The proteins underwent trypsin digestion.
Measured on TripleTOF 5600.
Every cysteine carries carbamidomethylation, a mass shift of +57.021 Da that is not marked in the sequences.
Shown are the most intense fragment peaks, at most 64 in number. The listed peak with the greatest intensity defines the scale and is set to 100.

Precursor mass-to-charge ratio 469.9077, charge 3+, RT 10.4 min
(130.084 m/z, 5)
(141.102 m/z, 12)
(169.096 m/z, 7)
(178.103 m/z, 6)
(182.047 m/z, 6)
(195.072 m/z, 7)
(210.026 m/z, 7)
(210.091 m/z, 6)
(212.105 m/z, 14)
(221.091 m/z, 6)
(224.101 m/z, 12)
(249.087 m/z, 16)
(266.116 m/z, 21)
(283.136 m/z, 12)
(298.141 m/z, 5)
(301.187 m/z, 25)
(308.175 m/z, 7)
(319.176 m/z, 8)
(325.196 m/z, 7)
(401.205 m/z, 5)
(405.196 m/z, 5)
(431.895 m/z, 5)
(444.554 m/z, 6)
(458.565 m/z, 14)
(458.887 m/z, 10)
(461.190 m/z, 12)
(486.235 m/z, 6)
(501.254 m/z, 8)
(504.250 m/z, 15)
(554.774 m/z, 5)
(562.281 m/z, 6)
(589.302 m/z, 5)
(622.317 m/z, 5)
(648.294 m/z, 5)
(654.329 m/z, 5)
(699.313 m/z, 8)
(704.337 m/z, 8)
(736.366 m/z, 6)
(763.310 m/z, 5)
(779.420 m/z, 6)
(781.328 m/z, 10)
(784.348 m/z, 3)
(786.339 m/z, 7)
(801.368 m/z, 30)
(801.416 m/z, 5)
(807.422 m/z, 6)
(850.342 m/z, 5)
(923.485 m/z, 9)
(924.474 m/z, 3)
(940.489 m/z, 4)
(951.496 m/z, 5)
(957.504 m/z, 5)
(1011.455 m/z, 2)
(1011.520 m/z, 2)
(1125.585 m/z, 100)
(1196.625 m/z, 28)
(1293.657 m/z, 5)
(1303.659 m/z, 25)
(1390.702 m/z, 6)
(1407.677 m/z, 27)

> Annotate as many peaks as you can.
{"PA-CO internal": 141.102, "PA internal": 169.096, "b2-NH3": 195.072, "b2": 212.105, "b3-NH3": 266.116, "b3": 283.136, "PAE internal": 298.141, "y3": 319.176, "PAR internal": 325.196, "y9++": 401.205, "y14+++": 431.895, "y6-H2O": 486.235, "b11-NH3++": 501.254, "y6": 504.250, "y12-NH3++": 554.774, "b6-H2O": 589.302, "y8": 704.337, "y9-NH3": 784.348, "y9": 801.368, "y10-NH3": 940.489, "y10": 957.504, "y11-NH3": 1011.520, "y12": 1125.585, "y13": 1196.625, "y14": 1293.657}

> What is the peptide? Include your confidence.
1) NPAPARPAEGGAGSR | 0.99